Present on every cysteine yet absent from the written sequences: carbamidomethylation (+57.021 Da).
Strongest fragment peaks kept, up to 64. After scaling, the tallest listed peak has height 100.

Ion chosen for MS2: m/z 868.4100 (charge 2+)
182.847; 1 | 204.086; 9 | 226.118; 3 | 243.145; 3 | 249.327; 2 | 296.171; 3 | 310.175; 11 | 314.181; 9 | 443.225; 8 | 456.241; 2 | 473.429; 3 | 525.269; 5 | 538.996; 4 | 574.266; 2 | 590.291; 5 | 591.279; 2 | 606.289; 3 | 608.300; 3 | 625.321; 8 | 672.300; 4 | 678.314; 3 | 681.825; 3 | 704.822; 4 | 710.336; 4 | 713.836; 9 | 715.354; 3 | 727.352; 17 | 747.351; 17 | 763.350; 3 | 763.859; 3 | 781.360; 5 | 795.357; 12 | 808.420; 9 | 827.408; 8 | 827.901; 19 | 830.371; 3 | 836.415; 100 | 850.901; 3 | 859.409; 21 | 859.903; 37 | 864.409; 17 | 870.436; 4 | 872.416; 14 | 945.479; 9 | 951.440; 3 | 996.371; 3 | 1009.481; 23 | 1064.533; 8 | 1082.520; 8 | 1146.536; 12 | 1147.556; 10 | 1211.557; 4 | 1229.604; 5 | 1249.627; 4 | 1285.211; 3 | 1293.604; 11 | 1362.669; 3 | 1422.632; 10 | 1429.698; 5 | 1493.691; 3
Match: NKAEFHHSIM[+15.9949]SQYK
Conf.: very strong
Matched intensity: 77% | Bond coverage: 11 of 13 | Protein's organism: Homo sapiens | Neutral mass: 1734.805 Da
Peak identities:
ion	m/z
y(2)	310.175
y(4)	525.269
y(5)	672.300
y(7)	872.416
y(8)	1009.481
y(9)	1146.536
y(10)	1293.604
y(11)	1422.632
y(12)	1493.691
y(12) 2+	747.351
b(2)	243.145
b(3)	314.181
b(4)	443.225
b(5)	590.291
b(6)	727.352
b(7)	864.409
b(8)	951.440
b(9)	1064.533
b(10)	1211.557
b(10) 2+	606.289
b(12) 2+	713.836
b(13) 2+	795.357
y(5)-CH4SO	608.300
y(7)-CH4SO	808.420
y(8)-CH4SO	945.479
y(10)-CH4SO	1229.604
b(2)-NH3	226.118
b(3)-H2O	296.171
b(10)-CH4SO	1147.556
b(12)-H2O 2+	704.822
a(7)	836.415
p-H2O 2+	859.409
p-NH3 2+	859.903

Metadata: Species of origin: Homo sapiens. Conditions of this sample: material: exosomes (extracellular vesicles) from AML blasts; clinical group: acute myeloid leukemia; method: LC-MS/MS, Q Exactive. The sample was digested using trypsin. Dissociation method: HCD.